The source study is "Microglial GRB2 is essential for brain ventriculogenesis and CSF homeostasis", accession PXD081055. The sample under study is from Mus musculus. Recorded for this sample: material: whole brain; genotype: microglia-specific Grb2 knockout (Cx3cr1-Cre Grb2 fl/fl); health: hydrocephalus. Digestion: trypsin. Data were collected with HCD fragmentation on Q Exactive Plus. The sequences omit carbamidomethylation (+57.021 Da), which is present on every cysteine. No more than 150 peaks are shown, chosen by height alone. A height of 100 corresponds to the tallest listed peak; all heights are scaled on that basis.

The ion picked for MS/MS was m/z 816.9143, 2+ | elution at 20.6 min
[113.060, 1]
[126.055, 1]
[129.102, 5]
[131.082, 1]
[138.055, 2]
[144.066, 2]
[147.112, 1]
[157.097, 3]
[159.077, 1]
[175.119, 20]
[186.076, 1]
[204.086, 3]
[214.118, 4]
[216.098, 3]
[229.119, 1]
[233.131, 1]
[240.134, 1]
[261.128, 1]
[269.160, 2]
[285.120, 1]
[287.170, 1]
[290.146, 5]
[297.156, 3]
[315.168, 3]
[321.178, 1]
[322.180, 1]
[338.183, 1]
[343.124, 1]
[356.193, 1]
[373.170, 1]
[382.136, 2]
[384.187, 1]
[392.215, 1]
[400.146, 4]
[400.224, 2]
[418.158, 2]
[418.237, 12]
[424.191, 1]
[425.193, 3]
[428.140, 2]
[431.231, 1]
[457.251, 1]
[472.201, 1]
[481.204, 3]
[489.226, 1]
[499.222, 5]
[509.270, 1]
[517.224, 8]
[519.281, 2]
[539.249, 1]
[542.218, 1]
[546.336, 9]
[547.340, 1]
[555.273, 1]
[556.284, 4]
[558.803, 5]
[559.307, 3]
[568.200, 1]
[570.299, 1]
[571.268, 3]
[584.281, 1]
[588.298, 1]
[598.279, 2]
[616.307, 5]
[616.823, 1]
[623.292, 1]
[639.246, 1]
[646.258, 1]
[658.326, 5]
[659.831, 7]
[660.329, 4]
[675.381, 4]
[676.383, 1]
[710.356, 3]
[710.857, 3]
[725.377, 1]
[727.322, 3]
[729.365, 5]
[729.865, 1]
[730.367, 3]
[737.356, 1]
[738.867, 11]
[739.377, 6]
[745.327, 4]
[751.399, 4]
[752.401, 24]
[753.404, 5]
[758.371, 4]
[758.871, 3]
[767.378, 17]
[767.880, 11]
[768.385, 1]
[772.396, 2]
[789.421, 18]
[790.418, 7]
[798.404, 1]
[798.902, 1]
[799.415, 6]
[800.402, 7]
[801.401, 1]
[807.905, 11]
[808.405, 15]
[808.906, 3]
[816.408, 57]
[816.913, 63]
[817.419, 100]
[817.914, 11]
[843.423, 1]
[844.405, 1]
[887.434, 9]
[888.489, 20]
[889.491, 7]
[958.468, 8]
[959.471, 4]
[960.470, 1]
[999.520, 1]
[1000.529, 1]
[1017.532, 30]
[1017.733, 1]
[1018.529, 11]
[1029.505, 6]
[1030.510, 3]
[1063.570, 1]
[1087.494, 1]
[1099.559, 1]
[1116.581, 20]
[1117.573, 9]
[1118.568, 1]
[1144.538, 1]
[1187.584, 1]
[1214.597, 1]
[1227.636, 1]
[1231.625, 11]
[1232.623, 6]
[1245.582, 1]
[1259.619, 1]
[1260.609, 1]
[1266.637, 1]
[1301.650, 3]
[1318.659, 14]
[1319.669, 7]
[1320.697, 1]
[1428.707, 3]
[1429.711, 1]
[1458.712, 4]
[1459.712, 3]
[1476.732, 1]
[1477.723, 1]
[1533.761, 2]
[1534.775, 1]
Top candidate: VGGTSDVEVNEKKDR (99%)
Mods: none; Molecular formula: C66H113N21O27; Backbone bonds with an ion: 14 of 14; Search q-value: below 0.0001; From protein: 60 kDa heat shock protein, mitochondrial (Hspd1, P63038); Residues: 406-420; Organism: Mus musculus; Observed mass: 1631.814 Da; Order not shown by the fragments: none
Peak annotations: precursor++ isotope (817.42), precursor++ (816.91), a9 (816.41), y8 (1017.53), y7 (888.49), y1 (175.12), y6 (789.42), y14++ (767.38), precursor-NH3++ (808.41), y11 (1318.66), y3 (418.24), y10 (1231.63), precursor-H2O++ (807.91), y13++ (738.87), y14++ isotope (767.88), precursor++ 2nd isotope (817.91), y8 isotope (1018.53), y4 (546.34), b6 (517.22), y11 isotope (1319.67), y11++ (659.83), y7 isotope (889.49), y6 isotope (790.42), y10 isotope (1232.62), y9++ (558.80), y2 (290.15), a2 (129.10), y14-H2O++ (758.37), y11++ isotope (660.33), y5 (675.38), b14 (1458.71), b3 (214.12), b2 (157.10), precursor-NH3++ isotope (808.91), b8-H2O (727.32), y12++ (710.36), int(GGT) (216.10), y9++ isotope (559.31), b4-H2O (297.16), y14-H2O++ isotope (758.87), y12++ isotope (710.86), b14 isotope (1459.71), b4 (315.17), b7-H2O (598.28), y14 (1533.76), y6-NH3 (772.40), b5-H2O (384.19), y14++ 2nd isotope (768.39), int(GT) (159.08), y4 isotope (547.34), y8-H2O (999.52), y8-H2O isotope (1000.53), y13 isotope (1477.72), int(EVNE) (472.20), a6 (489.23), a4 (287.17), y14 isotope (1534.78), y8++ (509.27), b9 (844.41), int(GT-CO) (131.08), y13 (1476.73), y10-NH3 (1214.60), y5 isotope (676.38), int(VE) (229.12), b11 (1087.49)